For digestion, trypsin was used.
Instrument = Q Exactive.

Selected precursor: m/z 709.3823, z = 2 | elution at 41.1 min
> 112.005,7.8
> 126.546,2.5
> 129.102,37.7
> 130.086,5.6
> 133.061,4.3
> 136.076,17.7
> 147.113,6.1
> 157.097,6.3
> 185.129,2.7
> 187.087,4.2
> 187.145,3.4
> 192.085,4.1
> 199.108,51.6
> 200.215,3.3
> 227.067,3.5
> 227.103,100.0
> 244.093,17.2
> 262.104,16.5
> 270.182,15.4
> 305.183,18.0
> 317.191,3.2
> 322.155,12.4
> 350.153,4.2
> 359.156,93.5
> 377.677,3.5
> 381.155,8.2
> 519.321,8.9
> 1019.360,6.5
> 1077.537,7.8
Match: GVIANDDTLTISAK, 90%
Modifications: none | Calculated mass: 1416.7460 Da | Precursor mass error: +2.8 ppm | Bonds covered: 6 of 13 | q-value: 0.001 | From protein: Uncharacterized protein (TPE_2009, S6A137) | Location: 27-40 | Precursor neutral mass: 1416.750 Da
Peaks accounted for: 129.102 (a2); 130.086 (y1-NH3); 147.113 (y1); 157.097 (b2); 270.182 (b3); 305.183 (y3); 519.321 (y5); 1077.537 (y10)